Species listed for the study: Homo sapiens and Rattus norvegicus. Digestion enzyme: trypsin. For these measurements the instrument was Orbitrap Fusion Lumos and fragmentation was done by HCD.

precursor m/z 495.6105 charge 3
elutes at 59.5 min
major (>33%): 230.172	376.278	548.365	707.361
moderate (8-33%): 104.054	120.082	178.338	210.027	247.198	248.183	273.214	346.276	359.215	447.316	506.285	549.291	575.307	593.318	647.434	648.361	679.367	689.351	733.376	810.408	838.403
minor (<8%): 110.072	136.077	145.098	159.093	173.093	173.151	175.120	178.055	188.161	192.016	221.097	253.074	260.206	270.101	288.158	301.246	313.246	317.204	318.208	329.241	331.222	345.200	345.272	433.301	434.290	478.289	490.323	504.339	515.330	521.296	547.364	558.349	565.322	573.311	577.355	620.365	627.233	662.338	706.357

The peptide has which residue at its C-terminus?
K (lysine).

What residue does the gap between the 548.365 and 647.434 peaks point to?
Spacing 99.069 -> valine (V), residue mass 99.068.

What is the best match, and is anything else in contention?
(tmt)-EFSNMVTAK(tmt)
Confidence: 99%

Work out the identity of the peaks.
[(376.278, "y(1)"), (447.316, "y(2)"), (548.365, "y(3)"), (647.434, "y(4)"), (359.215, "b(1)"), (506.285, "b(2)"), (593.318, "b(3)"), (707.361, "b(4)"), (838.403, "b(5)"), (575.307, "b(3)-H2O"), (689.351, "b(4)-H2O"), (331.222, "a(1)"), (478.289, "a(2)"), (565.322, "a(3)"), (679.367, "a(4)"), (810.408, "a(5)"), (145.098, "int. TA-CO"), (173.093, "int. TA"), (104.054, "Imm-M"), (120.082, "Imm-F"), (230.172, "cleaved tag")]

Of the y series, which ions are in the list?
y1, y2, y3 and y4.

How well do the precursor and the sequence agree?
Calculation gives m/z 495.6110, hence an error of -0.9 ppm.

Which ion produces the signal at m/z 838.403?
It is b(5) at m/z 838.403: the first 5 residues (EFSNM), charge 1+.